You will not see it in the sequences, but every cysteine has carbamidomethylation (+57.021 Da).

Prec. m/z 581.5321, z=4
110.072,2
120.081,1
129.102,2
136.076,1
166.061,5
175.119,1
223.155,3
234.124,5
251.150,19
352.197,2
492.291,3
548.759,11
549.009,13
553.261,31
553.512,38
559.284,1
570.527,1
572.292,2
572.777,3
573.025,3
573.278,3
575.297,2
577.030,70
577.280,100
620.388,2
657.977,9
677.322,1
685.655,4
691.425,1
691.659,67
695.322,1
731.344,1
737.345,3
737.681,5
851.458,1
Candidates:
  IHTGERPYECTQCAKAFVR	very likely, 90%
Formula: C99H155N31O30S2; Calculated mass: 2322.0998 Da; Mass error: -0.2 ppm; Share of listed intensity explained: 86%; Bonds covered: 8 of 18; Order taken from the database: G4-Q12, A16-V18
Interpreted peaks:
precursor-NH3(4+)	577.280
precursor-H2O(4+)	577.030
y17(3+)	691.659
y18(4+) iso1	553.512
y18(4+)	553.261
b2	251.150
y16(3+)	657.977
y18(3+) iso1	737.681
y18(3+)	737.345
a2	223.155
y4	492.291
y5	620.388
b3	352.197
imm(H)	110.072
y7	851.458
imm(Y)	136.076
y1	175.119
imm(F)	120.081
y6	691.425

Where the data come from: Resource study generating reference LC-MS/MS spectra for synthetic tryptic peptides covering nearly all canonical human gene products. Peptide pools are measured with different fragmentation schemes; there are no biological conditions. Experimental condition: run type: standard. Fragmentation used: HCD. Material: synthetic peptides.